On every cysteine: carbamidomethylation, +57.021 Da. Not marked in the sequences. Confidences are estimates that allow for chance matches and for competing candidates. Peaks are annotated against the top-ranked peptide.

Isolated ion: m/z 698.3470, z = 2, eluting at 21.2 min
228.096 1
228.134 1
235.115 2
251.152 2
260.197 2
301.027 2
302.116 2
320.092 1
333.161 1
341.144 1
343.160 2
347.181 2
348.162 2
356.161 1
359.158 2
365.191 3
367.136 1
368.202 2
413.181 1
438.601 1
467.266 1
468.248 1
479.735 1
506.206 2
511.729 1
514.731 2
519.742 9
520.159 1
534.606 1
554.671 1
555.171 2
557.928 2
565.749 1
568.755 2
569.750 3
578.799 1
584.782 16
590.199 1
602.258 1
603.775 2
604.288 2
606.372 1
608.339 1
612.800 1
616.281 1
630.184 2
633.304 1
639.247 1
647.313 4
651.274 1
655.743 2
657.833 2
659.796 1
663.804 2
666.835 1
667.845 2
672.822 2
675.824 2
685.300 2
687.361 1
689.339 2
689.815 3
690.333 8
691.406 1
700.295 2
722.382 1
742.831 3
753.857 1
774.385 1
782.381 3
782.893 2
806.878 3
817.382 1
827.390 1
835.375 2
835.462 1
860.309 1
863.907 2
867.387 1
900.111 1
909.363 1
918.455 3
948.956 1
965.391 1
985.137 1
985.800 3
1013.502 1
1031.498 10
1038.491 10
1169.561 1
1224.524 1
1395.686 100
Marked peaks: 228.13 (b2), 260.20 (y2), 347.18 (b3-H2O), 365.19 (b3), 568.76 (b11++), 584.78 (y11++), 616.28 (b12-H2O++), 689.34 (parent-H2O++), 1031.50 (y10), 1395.69 (parent)
Best match: NLHNDGDVEAALK
Estimated confidence: 0.90
Also possible: n/a
Modified residues: none
Chemical formula: C58H94N18O22
Calculated monoisotopic mass: 1394.6790 Da
Precursor mass error: +0.3 ppm
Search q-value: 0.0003
Source protein: Membrane-bound aldehyde dehydrogenase, large subunit (CCNA_02352, A0A0H3CA84)
Location: 315-327
Taxon: Caulobacter vibrioides

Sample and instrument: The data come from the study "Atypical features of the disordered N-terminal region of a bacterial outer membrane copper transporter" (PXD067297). The sample analysed here came from Caulobacter vibrioides NA1000. Sample conditions: strain: NA1000; medium: PYE. The proteins had been digested by trypsin. Analysis was carried out on timsTOF Pro.